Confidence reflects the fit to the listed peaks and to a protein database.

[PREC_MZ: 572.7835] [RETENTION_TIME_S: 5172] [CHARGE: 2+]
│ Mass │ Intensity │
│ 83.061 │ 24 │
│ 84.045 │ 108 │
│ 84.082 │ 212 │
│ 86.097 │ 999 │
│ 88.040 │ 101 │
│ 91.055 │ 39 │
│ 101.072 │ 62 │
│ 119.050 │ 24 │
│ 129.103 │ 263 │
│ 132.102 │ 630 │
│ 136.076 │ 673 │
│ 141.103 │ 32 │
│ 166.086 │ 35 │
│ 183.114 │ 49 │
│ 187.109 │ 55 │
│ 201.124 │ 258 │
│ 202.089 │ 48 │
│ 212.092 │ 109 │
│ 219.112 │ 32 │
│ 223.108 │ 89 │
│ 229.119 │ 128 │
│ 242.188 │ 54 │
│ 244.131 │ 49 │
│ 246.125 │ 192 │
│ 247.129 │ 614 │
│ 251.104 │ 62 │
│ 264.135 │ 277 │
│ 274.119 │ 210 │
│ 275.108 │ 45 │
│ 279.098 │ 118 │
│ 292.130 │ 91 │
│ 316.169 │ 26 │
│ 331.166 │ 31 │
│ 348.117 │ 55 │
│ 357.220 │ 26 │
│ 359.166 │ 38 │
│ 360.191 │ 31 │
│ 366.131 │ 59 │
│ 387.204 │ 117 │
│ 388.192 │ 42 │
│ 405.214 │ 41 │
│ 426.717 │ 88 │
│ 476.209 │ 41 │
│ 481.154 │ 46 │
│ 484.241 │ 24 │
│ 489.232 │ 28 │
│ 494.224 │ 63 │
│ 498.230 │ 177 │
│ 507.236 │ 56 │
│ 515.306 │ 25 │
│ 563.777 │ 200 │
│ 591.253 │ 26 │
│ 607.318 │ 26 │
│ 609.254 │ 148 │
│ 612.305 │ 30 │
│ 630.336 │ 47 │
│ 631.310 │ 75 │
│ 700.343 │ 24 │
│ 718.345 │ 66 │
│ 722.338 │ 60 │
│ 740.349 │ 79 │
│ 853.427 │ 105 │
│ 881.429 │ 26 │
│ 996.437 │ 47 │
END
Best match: QYIKDSYDL - 95%
Matched intensity: 75%; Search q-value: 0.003; Protein: Apolipoprotein B-100 (APOB, P04114); Protein's organism: Homo sapiens; Precursor neutral mass: 1143.552 Da
Explained peaks: 84.05 imm(Q-NH3), 84.08 imm(K-NH3), 86.10 imm(L/I), 88.04 imm(D), 101.07 a1, 132.10 y1, 136.08 imm(Y), 223.11 internal SY-CO, 229.12 y2-H2O, 242.19 internal IK, 244.13 internal KD, 247.13 y2, 251.10 internal SY, 264.14 a2, 274.12 b2-H2O, 279.10 internal YD, 292.13 b2, 348.12 internal DSY-H2O, 366.13 internal DSY, 387.20 b3-H2O, 388.19 b3-NH3, 405.21 b3, 494.22 internal KDSY, 498.23 b8-H2O++, 507.24 b8++, 563.78 precursor-H2O++, 631.31 b5-NH3, 718.35 b6-NH3, 722.34 y6-H2O, 740.35 y6, 853.43 y7, 996.44 b8-NH3

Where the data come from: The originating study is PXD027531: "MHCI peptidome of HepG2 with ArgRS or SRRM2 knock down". Biological source: Homo sapiens. Experimental condition: strain: HepG2; material: cells; genotype: non-targeting control shRNA; extract: MHC class I-bound peptides. Enzyme: none (no digestion step). Instrument: Q Exactive HF, HCD.